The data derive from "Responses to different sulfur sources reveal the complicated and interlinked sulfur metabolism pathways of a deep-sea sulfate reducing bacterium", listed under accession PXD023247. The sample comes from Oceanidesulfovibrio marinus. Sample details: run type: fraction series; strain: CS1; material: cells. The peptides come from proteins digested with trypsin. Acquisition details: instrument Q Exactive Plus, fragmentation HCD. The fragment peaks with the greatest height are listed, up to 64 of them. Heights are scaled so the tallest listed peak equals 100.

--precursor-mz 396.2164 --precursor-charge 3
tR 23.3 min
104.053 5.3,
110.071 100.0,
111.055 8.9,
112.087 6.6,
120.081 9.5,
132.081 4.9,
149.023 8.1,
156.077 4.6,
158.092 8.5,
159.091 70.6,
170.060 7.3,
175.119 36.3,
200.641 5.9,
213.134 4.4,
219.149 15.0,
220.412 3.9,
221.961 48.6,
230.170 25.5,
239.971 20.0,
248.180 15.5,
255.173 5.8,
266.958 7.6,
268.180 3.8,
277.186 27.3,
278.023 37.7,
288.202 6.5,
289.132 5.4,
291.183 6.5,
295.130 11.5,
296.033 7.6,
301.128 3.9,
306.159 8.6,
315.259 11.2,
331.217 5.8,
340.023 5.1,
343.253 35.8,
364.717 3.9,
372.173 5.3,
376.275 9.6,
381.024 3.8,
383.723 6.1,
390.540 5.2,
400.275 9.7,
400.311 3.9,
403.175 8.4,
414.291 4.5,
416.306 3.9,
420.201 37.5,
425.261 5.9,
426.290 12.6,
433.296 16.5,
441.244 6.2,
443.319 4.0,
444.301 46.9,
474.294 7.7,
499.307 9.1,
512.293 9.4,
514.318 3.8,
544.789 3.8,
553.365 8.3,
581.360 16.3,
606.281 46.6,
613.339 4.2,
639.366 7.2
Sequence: (tmt)-ITHWNMR (99%)
PTMs: a TMT 6/10/11-plex tag on the N-terminus; Formula: C50[13C]4H84N15[15N]O12S; Precursor error: -0.5 ppm; Backbone bonds with an ion: 6 of 6; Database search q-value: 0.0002
Assigned peaks:
imm H: 110.071
imm W: 159.091
b2: 444.301
y4: 606.281
y3: 420.201
y1: 175.119
b1: 343.253
whole tag: 230.170
b3: 581.360
b2-H2O: 426.290
y4-NH3++: 295.130
a1: 315.259
y2: 306.159
y1-NH3: 158.092
y3-NH3: 403.175
a3: 553.365
imm R-NH3: 112.087
b3++: 291.183
b5++: 441.244
y2-NH3: 289.132
y5++: 372.173
imm M: 104.053
prec-NH3+++: 390.540
a2: 416.306
internal-WN: 301.128